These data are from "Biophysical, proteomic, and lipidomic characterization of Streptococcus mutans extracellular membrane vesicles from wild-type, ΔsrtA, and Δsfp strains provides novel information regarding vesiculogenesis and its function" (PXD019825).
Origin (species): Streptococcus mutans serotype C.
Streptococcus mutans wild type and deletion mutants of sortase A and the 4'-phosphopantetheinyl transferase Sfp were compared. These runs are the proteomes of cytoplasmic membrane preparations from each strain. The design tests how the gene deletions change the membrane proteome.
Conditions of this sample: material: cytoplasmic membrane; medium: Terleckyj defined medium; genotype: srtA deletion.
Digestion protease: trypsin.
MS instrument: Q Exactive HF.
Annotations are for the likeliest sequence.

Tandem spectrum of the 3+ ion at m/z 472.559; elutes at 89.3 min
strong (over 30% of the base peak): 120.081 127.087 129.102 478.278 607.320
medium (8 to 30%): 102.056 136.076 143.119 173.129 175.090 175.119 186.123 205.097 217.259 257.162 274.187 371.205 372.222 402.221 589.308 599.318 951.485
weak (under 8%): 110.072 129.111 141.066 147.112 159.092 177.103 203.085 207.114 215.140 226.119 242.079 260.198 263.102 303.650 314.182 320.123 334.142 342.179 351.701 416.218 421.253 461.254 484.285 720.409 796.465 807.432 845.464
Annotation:
m/z 175.119: y1
m/z 274.187: y2
m/z 421.253: y3
m/z 478.278: y4
m/z 607.320: y5
m/z 720.409: y6
m/z 807.432: y7
m/z 951.485: y9
m/z 203.085: b2
m/z 257.162: y2-NH3
m/z 461.254: y4-NH3
m/z 589.308: y5-H2O
m/z 351.701: y6-H2O²⁺
m/z 175.090: a2
m/z 177.103: internal-GF-CO
m/z 205.097: internal-GF
m/z 263.102: internal-FD
m/z 320.123: internal-FDG
m/z 334.142: internal-EGF
m/z 102.056: imm. E
m/z 120.081: imm. F
Interpretation: AMFDGSSIEGFVR
Assignment confidence: 99%
Other possibilities: n/a
Modified residues: none; Monoisotopic mass: 1414.6551 Da; Share of listed intensity explained: 61%; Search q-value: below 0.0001; Protein: Glutamine synthetase (glnA, A0AAX1K149); Precursor neutral mass: 1414.655 Da